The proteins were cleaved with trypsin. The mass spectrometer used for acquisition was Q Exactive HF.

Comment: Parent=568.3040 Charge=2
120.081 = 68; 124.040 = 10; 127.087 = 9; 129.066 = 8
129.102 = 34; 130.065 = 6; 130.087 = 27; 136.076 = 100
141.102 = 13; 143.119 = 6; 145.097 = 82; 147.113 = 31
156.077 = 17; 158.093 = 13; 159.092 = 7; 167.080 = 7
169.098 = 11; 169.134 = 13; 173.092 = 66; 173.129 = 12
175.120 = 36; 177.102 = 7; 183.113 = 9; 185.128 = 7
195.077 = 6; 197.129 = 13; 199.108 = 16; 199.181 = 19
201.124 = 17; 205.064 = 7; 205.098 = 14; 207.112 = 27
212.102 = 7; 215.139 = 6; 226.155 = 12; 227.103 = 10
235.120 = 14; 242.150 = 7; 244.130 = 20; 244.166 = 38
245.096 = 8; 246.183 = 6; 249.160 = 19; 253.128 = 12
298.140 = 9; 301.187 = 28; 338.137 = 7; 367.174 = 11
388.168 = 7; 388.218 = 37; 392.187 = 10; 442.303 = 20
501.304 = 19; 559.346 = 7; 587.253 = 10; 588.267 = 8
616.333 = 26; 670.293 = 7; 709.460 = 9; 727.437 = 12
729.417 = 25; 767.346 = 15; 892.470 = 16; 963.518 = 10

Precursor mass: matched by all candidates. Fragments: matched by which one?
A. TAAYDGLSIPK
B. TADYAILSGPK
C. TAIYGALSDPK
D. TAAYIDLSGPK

D, TAAYIDLSGPK.

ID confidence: very strong, 99%
Assignments: 136.076 is imm. Y; 145.097 is a2; 173.092 is b2; 244.166 is y2; 388.218 is y4; 129.102 is y1-H2O; 147.113 is y1; 301.187 is y3; 130.087 is y1-NH3; 616.333 is y6; 729.417 is y7; 244.130 is b3; 501.304 is y5; 201.124 is int. LS; 892.470 is y8; 173.129 is int. LS-CO; 226.155 is y2-H2O; 963.518 is y9; 183.113 is int. LS-H2O; 242.150 is y5-H2O(2+)